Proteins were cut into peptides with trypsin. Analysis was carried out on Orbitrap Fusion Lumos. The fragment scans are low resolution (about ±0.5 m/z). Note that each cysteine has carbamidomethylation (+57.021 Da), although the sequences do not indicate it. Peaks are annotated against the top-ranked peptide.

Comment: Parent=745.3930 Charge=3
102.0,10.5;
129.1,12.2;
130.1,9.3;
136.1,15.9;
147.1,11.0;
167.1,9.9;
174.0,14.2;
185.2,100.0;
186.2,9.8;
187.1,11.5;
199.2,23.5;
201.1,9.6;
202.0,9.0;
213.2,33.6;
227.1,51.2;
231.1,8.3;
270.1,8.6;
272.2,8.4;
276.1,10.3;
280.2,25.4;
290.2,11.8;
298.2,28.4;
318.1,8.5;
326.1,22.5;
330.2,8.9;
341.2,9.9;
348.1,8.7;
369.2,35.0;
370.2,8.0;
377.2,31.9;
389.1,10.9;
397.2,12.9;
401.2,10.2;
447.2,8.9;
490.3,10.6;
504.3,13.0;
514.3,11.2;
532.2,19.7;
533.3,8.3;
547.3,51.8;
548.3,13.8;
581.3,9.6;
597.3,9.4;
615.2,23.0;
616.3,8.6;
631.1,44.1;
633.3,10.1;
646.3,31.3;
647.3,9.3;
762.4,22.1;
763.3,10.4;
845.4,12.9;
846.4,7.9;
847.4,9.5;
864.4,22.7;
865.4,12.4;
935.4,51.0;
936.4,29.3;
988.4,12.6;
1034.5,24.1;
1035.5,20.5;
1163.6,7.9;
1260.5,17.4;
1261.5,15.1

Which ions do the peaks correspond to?
129.1 is y1-H2O, 136.1 is Imm-Y, 147.1 is y1, 185.2 is a2, 213.2 is b2, 276.1 is y2, 369.2 is a4, 377.2 is y3, 397.2 is b4, 490.3 is y4, 547.3 is y5, 548.3 is y5 M+1, 581.3 is b6, 631.1 is y11^2, 646.3 is y6, 647.3 is y6 M+1, 845.4 is b8, 847.4 is y7-NH3, 864.4 is y7, 865.4 is y7 M+1, 935.4 is y8, 936.4 is y8 M+1, 1034.5 is y9, 1163.6 is y10, 1260.5 is y11, 1261.5 is y11 M+1

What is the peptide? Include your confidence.
  VIPSIAYTEPEVAW[Dioxidation]VGLTEK (fairly high)

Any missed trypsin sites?
None present.

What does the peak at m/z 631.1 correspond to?
m/z 631.1 is due to y11^2, that is, the last 11 residues (PEVAWVGLTEK), charge 2+.

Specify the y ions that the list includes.
y1, y2, y3, y4, y5, y6, y7, y8, y9, y10 and y11.

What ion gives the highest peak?
Peak at m/z 185.2, assigned a2: the first 2 residues (VI), charge 1+, minus CO.